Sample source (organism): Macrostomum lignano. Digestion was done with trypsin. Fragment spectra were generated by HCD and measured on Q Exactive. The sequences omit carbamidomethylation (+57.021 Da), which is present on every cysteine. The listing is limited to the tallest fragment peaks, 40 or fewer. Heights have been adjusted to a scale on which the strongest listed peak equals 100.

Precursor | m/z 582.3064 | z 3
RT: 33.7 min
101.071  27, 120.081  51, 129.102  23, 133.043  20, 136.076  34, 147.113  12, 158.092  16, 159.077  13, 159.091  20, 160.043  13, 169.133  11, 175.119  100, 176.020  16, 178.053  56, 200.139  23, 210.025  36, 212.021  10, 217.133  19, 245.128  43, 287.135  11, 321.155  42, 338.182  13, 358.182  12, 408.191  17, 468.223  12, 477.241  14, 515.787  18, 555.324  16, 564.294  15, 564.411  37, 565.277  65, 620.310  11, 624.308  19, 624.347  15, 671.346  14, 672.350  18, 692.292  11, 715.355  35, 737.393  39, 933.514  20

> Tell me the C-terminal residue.
It is arginine (R).

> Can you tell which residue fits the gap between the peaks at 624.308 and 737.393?
Peak-to-peak difference 113.085; matches leucine or isoleucine (L/I), residue mass 113.084.

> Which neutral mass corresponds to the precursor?
From (m/z − 1.00728) × 3 we get 1743.897 Da.

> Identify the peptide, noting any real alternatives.
TRPTVCPPVLFSQSR 90%

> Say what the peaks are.
175.119	y1
120.081	imm F
737.393	y6
715.355	b6
101.071	imm Q
933.514	y8
133.043	imm C(cam)
624.308	y5
515.787	y9^2
555.324	b5
158.092	y1-NH3
477.241	y4
338.182	b3-NH3
358.182	b6^2

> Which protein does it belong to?
Uncharacterized protein (BOX15_Mlig016097g2, A0A267E6R9), residues 3765 to 3779; number of other genes with the same peptide: 2.

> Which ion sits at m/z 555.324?
It is b5 at m/z 555.324: the first 5 residues (TRPTV), charge 1+.